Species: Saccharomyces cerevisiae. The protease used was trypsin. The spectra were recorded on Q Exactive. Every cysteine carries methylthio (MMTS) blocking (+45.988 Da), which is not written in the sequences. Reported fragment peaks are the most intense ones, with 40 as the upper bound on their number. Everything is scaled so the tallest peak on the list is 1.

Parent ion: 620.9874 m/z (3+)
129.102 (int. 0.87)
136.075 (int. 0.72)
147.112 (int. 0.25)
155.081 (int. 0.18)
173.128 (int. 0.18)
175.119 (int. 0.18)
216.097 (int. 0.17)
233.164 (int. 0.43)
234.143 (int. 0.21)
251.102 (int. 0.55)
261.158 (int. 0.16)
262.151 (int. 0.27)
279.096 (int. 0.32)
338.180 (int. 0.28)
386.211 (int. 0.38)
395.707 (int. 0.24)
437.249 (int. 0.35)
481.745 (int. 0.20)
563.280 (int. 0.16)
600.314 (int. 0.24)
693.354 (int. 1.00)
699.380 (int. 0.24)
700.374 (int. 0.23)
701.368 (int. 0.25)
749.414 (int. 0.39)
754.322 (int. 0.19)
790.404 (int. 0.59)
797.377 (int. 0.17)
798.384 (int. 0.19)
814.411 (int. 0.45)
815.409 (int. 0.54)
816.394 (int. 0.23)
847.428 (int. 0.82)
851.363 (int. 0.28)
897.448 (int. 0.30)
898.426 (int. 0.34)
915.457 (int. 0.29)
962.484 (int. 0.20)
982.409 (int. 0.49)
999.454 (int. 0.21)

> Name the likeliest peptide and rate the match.
LSHVYVDTVGPPASYQK
Confidence: 0.99

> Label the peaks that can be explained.
y1+ 147.112
y6+ 693.354
y7+ 790.404
y7++ 395.707
y8+ 847.428
b3+ 338.180
b4+ 437.249
b5+ 600.314
b6+ 699.380
b7+ 814.411
b8+ 915.457
y1-H2O+ 129.102
b8-H2O+ 897.448
a2+ 173.128
int. GP 155.081
int. SY 251.102
imm(Y) 136.075

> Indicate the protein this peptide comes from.
Ribonuclease H2 subunit A (RNH201, P53942), residues 149 to 165.